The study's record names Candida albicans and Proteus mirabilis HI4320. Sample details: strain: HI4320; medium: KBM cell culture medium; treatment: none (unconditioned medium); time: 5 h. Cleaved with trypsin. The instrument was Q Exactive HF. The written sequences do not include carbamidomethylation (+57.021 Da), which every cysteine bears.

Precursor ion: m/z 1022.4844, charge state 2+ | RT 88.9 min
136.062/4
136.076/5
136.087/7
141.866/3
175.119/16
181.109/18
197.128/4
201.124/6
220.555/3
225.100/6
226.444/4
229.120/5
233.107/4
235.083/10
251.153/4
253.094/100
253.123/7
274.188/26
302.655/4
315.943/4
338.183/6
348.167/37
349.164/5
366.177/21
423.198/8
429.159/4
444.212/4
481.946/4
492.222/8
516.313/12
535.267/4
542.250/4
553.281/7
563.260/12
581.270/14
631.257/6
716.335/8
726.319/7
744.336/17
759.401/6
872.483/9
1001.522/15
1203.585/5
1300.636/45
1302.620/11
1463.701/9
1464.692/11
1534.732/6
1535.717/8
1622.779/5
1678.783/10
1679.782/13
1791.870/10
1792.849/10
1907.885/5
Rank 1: HDIGSAYPSDELNEIEVR
Estimated probability: 0.99
Other candidates: none in contention
Elemental formula: C87H134N24O33; Theoretical neutral mass: 2042.9545 Da; Share of listed intensity explained: 77%; Backbone bonds with an ion: 13 of 17; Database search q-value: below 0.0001; Source protein: Cell shape-determining protein MreB (mreB, B4EX30); Protein's organism: Proteus mirabilis; Neutral mass: 2042.954 Da; Residues whose order the peaks leave open: H1-D2, S9-D10, N13-E14, I15-E16
Fragment matches: 175.119 y(1) | 274.188 y(2) | 516.313 y(4) | 759.401 y(6) | 872.483 y(7) | 1001.522 y(8) | 1203.585 y(10) | 1300.636 y(11) | 1463.701 y(12) | 1534.732 y(13) | 1678.783 y(15) | 1791.870 y(16) | 253.094 b(2) | 366.177 b(3) | 423.198 b(4) | 581.270 b(6) | 744.336 b(7) | 235.083 b(2)-H2O | 348.167 b(3)-H2O | 492.222 b(5)-H2O | 563.260 b(6)-H2O | 726.319 b(7)-H2O | 225.100 a(2) | 338.183 a(3) | 716.335 a(7) | 201.124 internal-DI-CO | 229.120 internal-DI | 429.159 internal-PSDE | 136.076 Y immonium | 1464.692 y(12) isotope | 1679.782 y(15) isotope